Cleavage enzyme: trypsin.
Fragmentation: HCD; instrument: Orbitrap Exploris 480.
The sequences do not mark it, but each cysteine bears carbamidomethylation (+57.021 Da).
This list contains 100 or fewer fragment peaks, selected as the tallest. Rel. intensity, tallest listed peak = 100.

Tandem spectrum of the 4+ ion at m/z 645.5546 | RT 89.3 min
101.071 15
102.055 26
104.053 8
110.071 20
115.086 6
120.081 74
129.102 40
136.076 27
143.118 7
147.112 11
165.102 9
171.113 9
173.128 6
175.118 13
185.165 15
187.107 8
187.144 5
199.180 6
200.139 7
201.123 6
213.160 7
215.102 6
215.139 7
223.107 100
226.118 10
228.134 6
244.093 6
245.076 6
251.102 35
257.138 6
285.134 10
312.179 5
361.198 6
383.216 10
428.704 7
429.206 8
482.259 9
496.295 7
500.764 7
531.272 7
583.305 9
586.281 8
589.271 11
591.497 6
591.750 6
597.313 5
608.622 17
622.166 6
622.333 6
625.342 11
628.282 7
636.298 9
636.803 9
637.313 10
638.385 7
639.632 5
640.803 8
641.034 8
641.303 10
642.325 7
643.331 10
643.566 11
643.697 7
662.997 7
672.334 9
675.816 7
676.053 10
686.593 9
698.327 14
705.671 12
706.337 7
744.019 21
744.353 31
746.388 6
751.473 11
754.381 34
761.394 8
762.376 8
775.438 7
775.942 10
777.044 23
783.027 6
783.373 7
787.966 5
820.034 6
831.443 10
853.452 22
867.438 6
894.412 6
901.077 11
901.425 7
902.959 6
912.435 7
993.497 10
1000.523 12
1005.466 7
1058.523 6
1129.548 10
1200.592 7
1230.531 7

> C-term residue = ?
Arginine, written R.

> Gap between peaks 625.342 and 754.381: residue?
For a gap of 129.039, the match is glutamate (E), with residue mass 129.043.

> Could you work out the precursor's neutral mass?
Applying (m/z − 1.00728) × 4 yields 2578.189 Da.

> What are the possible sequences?
SYVDEGGNSDKNIAEFVEELAHR (confident, 99%)

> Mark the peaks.
102.055 (immonium E); 110.071 (immonium H); 120.081 (immonium F); 136.076 (immonium Y); 175.118 (y1+); 187.107 (int(VD-CO)); 200.139 (int(NI-CO)); 215.102 (int(VD)); 223.107 (a2+); 228.134 (int(NI)); 244.093 (int(EGG)); 245.076 (int(DE)); 251.102 (b2+); 312.179 (y2+); 383.216 (y3+); 496.295 (y4+); 500.764 (y8++); 625.342 (y5+); 641.303 (precursor-NH3++++); 705.671 (y19+++); 744.019 (y20+++); 744.353 (y20+++ isotope); 754.381 (y6+); 777.044 (y21+++); 853.452 (y7+); 993.497 (y18++); 1000.523 (y8+); 1129.548 (y9+); 1200.592 (y10+)

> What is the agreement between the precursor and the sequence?
m/z (calc) = 645.5557; error = -1.7 ppm.

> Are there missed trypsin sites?
Uncut after K11; total 1.

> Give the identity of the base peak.
m/z 223.107 represents a2+, namely the first 2 residues (SY), charge 1+, minus CO.

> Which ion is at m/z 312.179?
m/z 312.179, ion y2+, the last 2 residues (HR), charge 1+.